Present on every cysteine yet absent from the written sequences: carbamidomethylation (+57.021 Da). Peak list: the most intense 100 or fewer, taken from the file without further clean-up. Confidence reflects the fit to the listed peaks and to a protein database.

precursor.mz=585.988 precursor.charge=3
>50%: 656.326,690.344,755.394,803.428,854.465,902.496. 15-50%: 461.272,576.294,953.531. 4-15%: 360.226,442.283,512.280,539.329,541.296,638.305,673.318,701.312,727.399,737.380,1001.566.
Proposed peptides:
1. KDSPLDVVVINDTGGVK 99%
Mods: none
Formula: C76H130N20O27
Theoretical neutral mass: 1754.9414 Da
Matched intensity: 94%
Backbone bonds with an ion: 9 of 16
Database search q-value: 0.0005
Residues the ladder does not order: K1-L5, G14-K17
Matched peaks:
- y4, 360.226
- y5, 461.272
- b5, 541.296
- y6, 576.294
- b6, 656.326
- y7-NH3, 673.318
- y7, 690.344
- a7, 727.399
- b7-H2O, 737.380
- b7, 755.394
- y8, 803.428
- b8, 854.465
- y9, 902.496
- b9, 953.531
- y10, 1001.566

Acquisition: Sample from Arabidopsis thaliana. Conditions of this sample: material: rosette leaf, StrepTactin affinity eluate. Proteins were subjected to digestion with trypsin. The mass spectrometer was Q Exactive.